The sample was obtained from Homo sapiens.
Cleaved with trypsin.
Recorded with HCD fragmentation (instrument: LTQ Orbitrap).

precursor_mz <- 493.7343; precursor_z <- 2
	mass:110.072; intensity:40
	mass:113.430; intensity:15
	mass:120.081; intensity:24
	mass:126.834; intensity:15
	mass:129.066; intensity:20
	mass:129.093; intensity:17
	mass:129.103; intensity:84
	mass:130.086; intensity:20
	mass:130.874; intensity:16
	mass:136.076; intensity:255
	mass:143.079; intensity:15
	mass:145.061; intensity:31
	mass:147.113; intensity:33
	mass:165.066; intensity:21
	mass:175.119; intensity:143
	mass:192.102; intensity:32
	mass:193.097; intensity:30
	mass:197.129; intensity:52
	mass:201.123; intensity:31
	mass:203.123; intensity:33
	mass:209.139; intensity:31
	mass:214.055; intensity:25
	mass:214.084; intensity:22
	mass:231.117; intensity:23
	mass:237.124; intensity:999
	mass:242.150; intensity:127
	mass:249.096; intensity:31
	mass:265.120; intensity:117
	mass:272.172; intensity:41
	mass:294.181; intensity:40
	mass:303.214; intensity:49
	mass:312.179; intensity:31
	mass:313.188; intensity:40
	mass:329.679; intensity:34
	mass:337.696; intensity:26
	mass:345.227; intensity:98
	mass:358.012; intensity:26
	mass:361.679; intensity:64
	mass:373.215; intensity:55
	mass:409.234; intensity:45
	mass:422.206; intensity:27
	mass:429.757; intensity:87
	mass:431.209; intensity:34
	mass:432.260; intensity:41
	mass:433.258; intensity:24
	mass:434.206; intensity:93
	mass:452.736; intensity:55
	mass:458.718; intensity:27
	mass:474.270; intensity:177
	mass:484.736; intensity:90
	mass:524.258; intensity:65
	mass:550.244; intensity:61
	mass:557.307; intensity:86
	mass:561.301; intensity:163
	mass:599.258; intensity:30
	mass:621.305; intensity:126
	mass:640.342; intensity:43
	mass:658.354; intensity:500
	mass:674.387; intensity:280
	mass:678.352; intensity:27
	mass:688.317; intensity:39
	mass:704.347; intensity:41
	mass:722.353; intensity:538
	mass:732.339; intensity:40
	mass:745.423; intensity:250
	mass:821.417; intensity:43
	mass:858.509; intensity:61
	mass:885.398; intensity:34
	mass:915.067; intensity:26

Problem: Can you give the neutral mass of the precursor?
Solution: 985.454 Da. Working: subtract the proton mass 1.00728 from the m/z, then multiply by 2.

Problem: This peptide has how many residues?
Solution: Length: 8 residues.

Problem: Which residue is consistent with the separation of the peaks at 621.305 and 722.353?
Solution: The peaks are 101.048 apart, matching threonine (T) with residue mass 101.048.

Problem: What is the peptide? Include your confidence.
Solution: TYTM[+15.9949]EGIR
Posterior probability: 99%

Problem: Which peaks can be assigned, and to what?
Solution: a2 at 237.124; y6 at 722.353; y6-CH4SO at 658.354; imm. Y at 136.076; y4 at 474.270; y1 at 175.119; y5 at 621.305; b2 at 265.120; y3 at 345.227; y7-H2O 2+ at 434.206; p-H2O 2+ at 484.736; y5-CH4SO at 557.307; y6 2+ at 361.679; y7-CH4SO at 821.417; y6-H2O at 704.347; y6-CH4SO 2+ at 329.679
Probably co-isolated: GALALEEKR/2 at m/z 493.79, with b2 at 129.066; b3 at 242.150; y2 at 303.214; b4 at 313.188; y3 at 432.260; y4 at 561.301; y5 at 674.387; y6 at 745.423; y7 at 858.509